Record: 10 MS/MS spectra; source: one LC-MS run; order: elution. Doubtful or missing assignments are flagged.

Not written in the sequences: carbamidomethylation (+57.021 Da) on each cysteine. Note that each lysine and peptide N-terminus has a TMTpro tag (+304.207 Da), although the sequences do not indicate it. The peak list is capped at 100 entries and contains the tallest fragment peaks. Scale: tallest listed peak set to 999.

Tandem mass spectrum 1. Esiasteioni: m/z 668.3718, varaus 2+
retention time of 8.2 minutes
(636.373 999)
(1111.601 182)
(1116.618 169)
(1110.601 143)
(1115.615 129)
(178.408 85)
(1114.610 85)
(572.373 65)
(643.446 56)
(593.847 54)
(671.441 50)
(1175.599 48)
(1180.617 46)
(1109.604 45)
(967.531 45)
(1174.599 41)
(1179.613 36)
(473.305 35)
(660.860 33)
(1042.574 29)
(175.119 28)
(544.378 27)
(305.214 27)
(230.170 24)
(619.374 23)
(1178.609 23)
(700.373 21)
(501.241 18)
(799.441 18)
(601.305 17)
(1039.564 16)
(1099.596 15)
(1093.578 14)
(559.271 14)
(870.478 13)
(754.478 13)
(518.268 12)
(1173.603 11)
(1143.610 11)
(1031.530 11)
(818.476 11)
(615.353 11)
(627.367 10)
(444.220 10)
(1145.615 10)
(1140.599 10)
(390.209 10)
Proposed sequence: PAVVM(ox)QGSAR
How sure: 90%
Runners-up: none close
Modifications: oxidation on M5; Calculated monoisotopic mass: 1334.7301 Da; Precursor error: -0.8 ppm; Taxon: Homo sapiens; Neutral mass: 1334.729 Da
What each peak is: y1 (175.119), whole tag (305.214), y4 (390.209), b2 (473.305), y5-NH3 (501.241), y5 (518.268), a3 (544.378), b3 (572.373), y6-CH4SO (601.305), precursor-CH4SO++ (636.373), a4 (643.446), b4 (671.441), y7-CH4SO (700.373), b5-CH4SO (754.478), y8-CH4SO (799.441), b5 (818.476), y9-CH4SO (870.478), b9-H2O (1143.610)

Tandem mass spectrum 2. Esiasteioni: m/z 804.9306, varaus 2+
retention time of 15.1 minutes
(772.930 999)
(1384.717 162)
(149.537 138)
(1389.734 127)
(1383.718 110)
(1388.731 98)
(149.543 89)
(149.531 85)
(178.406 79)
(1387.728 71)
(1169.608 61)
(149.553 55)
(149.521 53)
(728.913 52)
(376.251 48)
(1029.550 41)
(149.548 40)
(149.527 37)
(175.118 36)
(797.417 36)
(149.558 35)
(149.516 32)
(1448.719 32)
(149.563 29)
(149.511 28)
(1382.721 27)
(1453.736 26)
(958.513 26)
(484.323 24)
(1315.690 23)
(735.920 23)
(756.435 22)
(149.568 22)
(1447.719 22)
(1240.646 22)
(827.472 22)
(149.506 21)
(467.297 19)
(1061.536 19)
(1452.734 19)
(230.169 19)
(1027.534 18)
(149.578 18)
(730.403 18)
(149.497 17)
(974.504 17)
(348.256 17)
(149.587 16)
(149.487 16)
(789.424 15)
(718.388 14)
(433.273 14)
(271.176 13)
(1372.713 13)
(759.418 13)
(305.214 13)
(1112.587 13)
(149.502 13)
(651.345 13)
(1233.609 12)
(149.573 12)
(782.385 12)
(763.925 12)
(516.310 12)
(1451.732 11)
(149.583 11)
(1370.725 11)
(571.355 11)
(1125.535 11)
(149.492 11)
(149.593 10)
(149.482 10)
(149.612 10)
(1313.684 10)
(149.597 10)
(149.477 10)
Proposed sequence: AGM(ox)AMAGQSPVLR
How sure: 90%
Runners-up: none close
Modifications: oxidation on M3; Calculated monoisotopic mass: 1607.8448 Da; Precursor error: +1.1 ppm; Taxon: Homo sapiens; Neutral mass: 1607.847 Da
What each peak is: y1 (175.118), y2-NH3 (271.176), whole tag (305.214), a1 (348.256), b1 (376.251), b2 (433.273), y4-NH3 (467.297), y4 (484.323), b3-CH4SO (516.310), y5 (571.355), b4 (651.345), b5-CH4SO (718.388), y7 (756.435), precursor-CH4SO++ (772.930), b5 (782.385), b6-CH4SO (789.424), y8 (827.472), y9 (958.513), b8-CH4SO (974.504), y10 (1029.550), b9-CH4SO (1061.536), y11-CH4SO (1112.587), b9 (1125.535), y12-CH4SO (1169.608), y12 (1233.609)

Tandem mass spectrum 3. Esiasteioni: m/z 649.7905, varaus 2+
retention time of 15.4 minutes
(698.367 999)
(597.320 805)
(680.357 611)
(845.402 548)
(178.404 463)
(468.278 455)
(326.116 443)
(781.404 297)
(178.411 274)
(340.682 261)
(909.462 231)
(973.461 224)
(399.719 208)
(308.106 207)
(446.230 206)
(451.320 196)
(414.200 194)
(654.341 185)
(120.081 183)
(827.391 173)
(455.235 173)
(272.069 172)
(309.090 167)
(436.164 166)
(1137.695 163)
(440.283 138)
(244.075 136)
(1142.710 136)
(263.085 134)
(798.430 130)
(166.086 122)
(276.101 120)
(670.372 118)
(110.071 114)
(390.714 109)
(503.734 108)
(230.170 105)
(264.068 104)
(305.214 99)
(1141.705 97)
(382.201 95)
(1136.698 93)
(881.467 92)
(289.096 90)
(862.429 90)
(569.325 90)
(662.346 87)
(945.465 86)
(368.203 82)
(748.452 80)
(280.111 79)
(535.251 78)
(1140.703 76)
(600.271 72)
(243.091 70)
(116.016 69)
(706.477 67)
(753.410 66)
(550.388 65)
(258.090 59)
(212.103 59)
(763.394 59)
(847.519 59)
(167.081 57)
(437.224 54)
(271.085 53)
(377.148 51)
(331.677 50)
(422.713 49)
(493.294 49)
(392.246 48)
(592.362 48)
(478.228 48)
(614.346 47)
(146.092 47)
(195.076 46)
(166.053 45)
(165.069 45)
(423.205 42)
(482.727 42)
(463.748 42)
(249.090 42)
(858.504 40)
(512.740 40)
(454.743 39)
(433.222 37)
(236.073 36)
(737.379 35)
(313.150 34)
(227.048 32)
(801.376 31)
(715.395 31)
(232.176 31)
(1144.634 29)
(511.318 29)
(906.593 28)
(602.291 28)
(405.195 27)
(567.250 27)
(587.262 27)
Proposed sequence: YETM(ox)QCF
How sure: 99%
Runners-up: none close
Modifications: oxidation on M4; Calculated monoisotopic mass: 1297.5644 Da; Precursor error: +1.6 ppm; Neutral mass: 1297.566 Da
What each peak is: Imm-F (120.081), y1 (166.086), whole tag (305.214), y2-H2O (308.106), y2 (326.116), int. TM(ox)Q (377.148), y3-H2O (436.164), a1 (440.283), b1 (468.278), a2 (569.325), b2 (597.320), a3 (670.372), b3-H2O (680.357), b3 (698.367), b4-CH4SO (781.404), b4-H2O (827.391), b4 (845.402), b5-CH4SO (909.462), a5 (945.465), b5 (973.461)

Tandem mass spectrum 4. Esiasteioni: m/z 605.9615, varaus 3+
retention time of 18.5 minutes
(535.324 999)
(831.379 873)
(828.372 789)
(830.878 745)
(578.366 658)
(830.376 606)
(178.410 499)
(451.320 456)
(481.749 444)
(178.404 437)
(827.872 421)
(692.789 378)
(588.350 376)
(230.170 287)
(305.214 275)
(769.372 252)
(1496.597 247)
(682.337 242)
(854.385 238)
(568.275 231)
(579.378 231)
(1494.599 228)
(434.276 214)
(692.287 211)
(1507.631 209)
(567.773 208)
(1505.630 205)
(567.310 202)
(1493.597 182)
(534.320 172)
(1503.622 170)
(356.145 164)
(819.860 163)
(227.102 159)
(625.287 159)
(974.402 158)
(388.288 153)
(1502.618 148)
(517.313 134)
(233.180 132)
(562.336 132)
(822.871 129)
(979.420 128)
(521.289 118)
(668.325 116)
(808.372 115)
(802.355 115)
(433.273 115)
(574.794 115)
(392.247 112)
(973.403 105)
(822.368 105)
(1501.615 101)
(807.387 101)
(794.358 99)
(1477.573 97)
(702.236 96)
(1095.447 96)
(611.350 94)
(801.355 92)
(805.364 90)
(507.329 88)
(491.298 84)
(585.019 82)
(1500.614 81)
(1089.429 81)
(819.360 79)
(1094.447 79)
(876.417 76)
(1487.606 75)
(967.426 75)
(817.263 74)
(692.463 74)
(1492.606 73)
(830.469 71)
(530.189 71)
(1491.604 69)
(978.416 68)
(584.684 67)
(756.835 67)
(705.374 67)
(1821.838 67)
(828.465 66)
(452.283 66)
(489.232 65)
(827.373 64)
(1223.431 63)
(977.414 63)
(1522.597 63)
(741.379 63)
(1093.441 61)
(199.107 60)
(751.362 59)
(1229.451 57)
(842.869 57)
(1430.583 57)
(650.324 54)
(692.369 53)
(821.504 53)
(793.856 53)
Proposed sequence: FDDGDVTECK and a sodium ion in place of a proton (+21.982 Da), position not fixed by the fragments
How sure: 40%
Runners-up: another sequence or form (60%)
Neutral mass: 1814.863 Da
What each peak is: whole tag (305.214), y1 (451.320), b1 (452.283), y5++ (481.749), b2 (567.310), y7++ (567.773), y7++ iso1 (568.275), y2 (611.350), y8++ (625.287), b3 (682.337), b5 (854.385)

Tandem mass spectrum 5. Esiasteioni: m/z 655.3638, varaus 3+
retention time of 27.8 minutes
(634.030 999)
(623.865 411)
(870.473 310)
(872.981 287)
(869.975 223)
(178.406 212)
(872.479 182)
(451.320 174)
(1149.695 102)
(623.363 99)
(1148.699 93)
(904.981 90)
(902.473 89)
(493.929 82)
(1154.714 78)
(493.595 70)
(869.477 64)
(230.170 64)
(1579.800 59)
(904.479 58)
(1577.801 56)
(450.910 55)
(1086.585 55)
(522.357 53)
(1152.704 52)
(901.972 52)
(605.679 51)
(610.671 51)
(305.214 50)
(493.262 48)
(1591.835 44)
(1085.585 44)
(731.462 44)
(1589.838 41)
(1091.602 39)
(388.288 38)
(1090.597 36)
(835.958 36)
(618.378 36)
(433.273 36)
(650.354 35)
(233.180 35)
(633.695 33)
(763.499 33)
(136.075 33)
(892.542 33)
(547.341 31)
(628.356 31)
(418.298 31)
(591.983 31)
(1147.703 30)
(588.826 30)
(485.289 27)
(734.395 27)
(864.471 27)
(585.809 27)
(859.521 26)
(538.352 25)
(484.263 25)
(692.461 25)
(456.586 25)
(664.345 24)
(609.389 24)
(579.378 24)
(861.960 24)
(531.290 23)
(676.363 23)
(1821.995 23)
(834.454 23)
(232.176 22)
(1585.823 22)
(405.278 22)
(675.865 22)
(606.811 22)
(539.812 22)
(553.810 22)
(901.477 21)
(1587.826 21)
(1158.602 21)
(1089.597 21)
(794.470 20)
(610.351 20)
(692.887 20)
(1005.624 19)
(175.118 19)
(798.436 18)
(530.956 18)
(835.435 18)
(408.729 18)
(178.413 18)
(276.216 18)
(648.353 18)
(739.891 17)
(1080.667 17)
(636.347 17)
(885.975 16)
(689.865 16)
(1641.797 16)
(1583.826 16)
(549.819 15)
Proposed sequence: QM(ox)LLNVEANSAK + a sodium ion in place of a proton (+21.982 Da) (site open)
How sure: 40%
Runners-up: another sequence or form (60%)
Neutral mass: 1963.070 Da
What each peak is: whole tag (305.214), a1 (405.278), b1 (433.273), y1 (451.320), y2 (522.357), y3 (609.389), precursor-CH4SO+++ (634.030), y9++ (636.347), b3-NH3 (676.363), y10++ (692.887), y5 (794.470), y8 (1158.602)

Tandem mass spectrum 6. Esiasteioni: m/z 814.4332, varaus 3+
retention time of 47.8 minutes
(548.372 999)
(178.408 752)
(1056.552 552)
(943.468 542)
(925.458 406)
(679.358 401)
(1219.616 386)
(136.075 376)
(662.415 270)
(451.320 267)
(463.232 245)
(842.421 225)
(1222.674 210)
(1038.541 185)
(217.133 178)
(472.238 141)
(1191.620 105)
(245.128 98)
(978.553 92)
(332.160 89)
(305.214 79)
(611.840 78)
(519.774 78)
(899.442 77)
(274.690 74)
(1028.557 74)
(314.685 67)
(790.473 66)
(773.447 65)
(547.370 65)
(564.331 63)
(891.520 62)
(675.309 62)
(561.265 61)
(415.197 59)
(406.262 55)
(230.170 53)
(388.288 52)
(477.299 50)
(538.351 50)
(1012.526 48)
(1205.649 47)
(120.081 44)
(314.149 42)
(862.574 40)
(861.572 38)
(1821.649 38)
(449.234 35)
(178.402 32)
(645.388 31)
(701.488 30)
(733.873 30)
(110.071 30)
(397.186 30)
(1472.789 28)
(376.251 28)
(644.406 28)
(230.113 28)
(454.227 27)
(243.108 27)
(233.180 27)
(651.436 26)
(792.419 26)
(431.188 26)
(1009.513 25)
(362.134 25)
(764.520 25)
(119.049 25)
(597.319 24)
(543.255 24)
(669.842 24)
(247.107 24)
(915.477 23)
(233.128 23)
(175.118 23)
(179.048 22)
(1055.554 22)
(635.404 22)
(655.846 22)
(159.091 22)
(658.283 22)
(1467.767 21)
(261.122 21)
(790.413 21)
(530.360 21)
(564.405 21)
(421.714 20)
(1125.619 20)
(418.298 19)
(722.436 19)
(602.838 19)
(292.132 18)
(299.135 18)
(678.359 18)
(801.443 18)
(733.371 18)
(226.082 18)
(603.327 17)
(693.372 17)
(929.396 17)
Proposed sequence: TASDYTLYPFSTQNPK
How sure: 99%
Runners-up: none close
Modifications: only the fixed ones; Calculated monoisotopic mass: 2440.2771 Da; Precursor error: +0.3 ppm; Taxon: Homo sapiens; Neutral mass: 2440.278 Da
What each peak is: Imm-F (120.081), Imm-Y (136.075), int. PF-CO (217.133), int. TQ (230.113), int. YP-CO (233.128), int. QN (243.108), int. PF (245.128), int. YP (261.122), y2++ (274.690), whole tag (305.214), int. PFS-H2O (314.149), int. PFS (332.160), b1 (406.262), int. STQN (431.188), y1 (451.320), b2 (477.299), y2-H2O (530.360), y2 (548.372), int. PFSTQ (561.265), b3 (564.331), y8-H2O++ (602.838), y8-NH3++ (603.327), y8++ (611.840), y3-H2O (644.406), y3-NH3 (645.388), y3 (662.415), int. PFSTQN (675.309), b4 (679.358), y9++ (693.372), y4-NH3 (773.447), y4 (790.473), b5 (842.421), y5 (891.520), a6 (915.477), b6-H2O (925.458), b6 (943.468), y6 (978.553), y15-H2O++ (1009.513), a7 (1028.557), b7-H2O (1038.541), b7 (1056.552), y7 (1125.619), a8 (1191.620), y8-NH3 (1205.649), b8 (1219.616), y8 (1222.674)

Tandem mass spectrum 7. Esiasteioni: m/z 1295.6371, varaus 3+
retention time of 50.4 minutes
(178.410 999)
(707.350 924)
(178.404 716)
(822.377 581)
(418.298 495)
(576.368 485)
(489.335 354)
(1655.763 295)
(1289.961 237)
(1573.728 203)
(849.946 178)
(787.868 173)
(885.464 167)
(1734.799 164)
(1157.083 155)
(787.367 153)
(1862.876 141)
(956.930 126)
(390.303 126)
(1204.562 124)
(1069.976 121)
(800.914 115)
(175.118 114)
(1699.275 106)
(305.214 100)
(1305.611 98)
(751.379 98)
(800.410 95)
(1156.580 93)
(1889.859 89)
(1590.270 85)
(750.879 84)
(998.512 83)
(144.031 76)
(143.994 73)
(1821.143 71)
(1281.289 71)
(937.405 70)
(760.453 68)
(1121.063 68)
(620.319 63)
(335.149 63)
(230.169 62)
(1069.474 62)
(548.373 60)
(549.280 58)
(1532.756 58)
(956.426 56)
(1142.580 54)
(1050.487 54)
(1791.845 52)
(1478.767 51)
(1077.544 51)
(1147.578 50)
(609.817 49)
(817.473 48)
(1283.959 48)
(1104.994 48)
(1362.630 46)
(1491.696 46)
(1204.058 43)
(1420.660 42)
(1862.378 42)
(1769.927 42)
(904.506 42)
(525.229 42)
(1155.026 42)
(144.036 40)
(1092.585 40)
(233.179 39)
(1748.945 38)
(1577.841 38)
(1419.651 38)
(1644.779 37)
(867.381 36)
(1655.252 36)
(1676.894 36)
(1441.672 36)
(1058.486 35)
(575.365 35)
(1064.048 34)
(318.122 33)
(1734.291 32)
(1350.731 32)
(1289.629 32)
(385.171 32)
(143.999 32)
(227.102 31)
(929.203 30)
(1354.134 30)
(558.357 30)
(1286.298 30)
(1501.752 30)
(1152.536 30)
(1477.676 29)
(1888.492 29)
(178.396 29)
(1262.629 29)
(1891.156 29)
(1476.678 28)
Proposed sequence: LASPSGSTSSGLEVVAPEGTSAPGGGPGTLDDSATICR plus a sodium ion in place of a proton (+21.982 Da), site not determined
How sure: 90%
Runners-up: none close
Taxon: Homo sapiens; Neutral mass: 3883.889 Da
What each peak is: y1 (175.118), whole tag (305.214), y2-NH3 (318.122), y2 (335.149), a1 (390.303), b1 (418.298), b2 (489.335), a3 (548.373), y4 (549.280), b3-H2O (558.357), b3 (576.368), y5 (620.319), y6 (707.350), b5 (760.453), y16++ (787.367), y16++ iso1 (787.868), b6 (817.473), y7 (822.377), b7 (904.506), y8 (937.405), y9 (1050.487), y22++ (1069.474), y22++ iso1 (1069.976), b9 (1092.585), y23++ (1104.994), y25++ (1204.058), precursor-H2O+++ (1289.629), precursor-NH3+++ (1289.961), y12 (1305.611), y13 (1362.630), y14 (1419.651), y14 iso1 (1420.660), y15 (1476.678), y15 iso1 (1477.676), b13 (1478.767), y16 (1573.728), b14 (1577.841), y35++ (1655.252), b15 (1676.894), y37++ (1734.291), y20 (1889.859)

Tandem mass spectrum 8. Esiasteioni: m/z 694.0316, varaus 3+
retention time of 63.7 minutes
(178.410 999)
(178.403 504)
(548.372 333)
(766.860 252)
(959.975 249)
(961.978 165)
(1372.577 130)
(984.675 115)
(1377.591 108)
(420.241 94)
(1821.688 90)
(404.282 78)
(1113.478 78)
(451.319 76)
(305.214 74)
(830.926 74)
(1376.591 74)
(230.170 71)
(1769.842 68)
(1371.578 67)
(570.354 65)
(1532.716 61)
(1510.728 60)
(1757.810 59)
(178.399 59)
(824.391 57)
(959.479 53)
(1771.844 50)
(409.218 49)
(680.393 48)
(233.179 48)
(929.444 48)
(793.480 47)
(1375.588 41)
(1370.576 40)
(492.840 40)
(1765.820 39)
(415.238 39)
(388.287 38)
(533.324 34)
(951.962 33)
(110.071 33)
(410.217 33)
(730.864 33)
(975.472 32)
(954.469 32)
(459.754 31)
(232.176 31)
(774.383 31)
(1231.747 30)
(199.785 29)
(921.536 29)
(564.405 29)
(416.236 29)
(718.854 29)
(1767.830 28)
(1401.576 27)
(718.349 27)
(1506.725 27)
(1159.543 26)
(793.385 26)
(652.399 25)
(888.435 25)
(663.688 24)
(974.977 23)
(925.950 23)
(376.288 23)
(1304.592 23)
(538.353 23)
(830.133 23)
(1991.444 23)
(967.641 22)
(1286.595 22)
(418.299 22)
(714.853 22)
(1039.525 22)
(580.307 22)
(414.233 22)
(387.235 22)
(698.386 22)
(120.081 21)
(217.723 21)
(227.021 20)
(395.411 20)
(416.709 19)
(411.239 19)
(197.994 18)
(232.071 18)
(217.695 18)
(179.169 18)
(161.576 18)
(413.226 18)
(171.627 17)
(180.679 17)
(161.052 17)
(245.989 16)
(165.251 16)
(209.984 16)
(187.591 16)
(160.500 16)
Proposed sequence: DLFIQWCQDPK with a sodium ion in place of a proton (+21.982 Da); the site is not settled
How sure: 40%
Runners-up: another sequence or form (60%)
Neutral mass: 2079.073 Da
What each peak is: Imm-F (120.081), whole tag (305.214), b1 (420.241), y1 (451.319), b2 (533.324), y2 (548.372), a3 (652.399), b3 (680.393), y9++ (774.383), b4 (793.480), y10++ (830.926), b5 (921.536), y6 (1159.543), b9 (1532.716)

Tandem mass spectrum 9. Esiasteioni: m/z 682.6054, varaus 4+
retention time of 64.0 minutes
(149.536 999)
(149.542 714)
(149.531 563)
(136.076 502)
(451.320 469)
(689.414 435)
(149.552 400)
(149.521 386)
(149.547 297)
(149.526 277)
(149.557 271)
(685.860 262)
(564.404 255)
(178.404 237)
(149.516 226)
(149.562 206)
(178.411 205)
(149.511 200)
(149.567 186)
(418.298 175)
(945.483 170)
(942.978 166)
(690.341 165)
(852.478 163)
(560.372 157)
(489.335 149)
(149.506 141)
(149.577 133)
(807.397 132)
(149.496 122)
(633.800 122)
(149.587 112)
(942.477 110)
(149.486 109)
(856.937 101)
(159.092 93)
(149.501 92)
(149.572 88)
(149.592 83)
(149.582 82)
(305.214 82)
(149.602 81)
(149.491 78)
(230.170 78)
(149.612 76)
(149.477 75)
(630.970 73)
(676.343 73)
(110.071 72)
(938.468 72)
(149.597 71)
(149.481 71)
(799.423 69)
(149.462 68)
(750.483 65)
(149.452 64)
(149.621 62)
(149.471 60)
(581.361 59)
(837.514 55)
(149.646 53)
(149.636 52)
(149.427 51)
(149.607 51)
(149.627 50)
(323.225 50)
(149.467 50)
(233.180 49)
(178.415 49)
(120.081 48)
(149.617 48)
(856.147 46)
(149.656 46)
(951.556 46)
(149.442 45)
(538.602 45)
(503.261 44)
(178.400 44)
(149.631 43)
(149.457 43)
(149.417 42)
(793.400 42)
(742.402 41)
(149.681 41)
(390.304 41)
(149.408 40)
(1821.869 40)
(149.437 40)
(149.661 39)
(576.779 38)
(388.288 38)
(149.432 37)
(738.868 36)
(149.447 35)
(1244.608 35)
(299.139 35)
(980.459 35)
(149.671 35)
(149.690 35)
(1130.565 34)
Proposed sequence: none found
Neutral mass: 2726.392 Da

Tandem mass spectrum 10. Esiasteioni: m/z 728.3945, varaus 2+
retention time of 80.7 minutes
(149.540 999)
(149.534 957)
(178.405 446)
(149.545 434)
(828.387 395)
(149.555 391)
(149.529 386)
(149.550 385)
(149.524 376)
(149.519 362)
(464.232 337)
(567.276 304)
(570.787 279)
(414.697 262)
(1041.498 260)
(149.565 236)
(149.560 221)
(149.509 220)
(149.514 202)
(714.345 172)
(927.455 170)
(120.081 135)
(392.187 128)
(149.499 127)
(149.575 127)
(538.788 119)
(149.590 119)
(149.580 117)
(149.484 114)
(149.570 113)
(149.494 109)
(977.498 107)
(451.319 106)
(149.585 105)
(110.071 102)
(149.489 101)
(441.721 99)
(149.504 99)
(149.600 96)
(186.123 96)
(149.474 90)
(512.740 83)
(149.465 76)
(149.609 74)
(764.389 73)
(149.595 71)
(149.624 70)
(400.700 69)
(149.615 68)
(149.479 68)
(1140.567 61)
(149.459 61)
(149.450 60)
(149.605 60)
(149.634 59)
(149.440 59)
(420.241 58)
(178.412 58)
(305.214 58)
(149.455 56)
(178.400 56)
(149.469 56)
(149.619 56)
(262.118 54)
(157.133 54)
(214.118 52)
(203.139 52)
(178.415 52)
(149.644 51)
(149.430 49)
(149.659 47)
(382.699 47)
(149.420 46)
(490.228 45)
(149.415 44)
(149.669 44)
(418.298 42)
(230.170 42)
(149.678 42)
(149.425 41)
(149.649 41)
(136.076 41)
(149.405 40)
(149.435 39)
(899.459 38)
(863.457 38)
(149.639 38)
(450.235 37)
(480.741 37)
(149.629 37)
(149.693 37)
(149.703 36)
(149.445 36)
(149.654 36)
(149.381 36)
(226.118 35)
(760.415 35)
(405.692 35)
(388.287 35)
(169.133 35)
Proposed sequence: DM(ox)FNVNVLAL
How sure: 90%
Runners-up: none close
Modifications: oxidation on M2; Calculated monoisotopic mass: 1454.7764 Da; Precursor error: -1.3 ppm; Taxon: Homo sapiens; Neutral mass: 1454.774 Da
What each peak is: Imm-F (120.081), y2 (203.139), whole tag (305.214), b1 (420.241), b2 (567.276), b3 (714.345), b4-CH4SO (764.389), b4 (828.387), b5-CH4SO (863.457), a5 (899.459), b5 (927.455), b6-CH4SO (977.498), b6 (1041.498), b7 (1140.567)

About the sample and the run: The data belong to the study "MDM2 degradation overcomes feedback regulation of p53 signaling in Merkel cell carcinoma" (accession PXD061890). This one is from Homo sapiens. The study tests whether degrading MDM2 (KTX-049, KT-253) activates p53 more potently than inhibiting it (DS-3032) in Merkel cell carcinoma. In this dataset, virus-positive MCC cell lines MKL-1 and WaGa were treated in triplicate with DMSO, KTX-049 or DS-3032 for 1 or 24 h. Their proteomes were profiled by TMT multiplexing, with each run being one fraction of a cell-line plex. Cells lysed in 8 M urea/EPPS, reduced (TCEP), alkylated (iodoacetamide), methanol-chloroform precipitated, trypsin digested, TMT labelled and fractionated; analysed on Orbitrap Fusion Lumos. Enzyme: trypsin. Fragmentation by HCD; spectra measured on Orbitrap Fusion Lumos.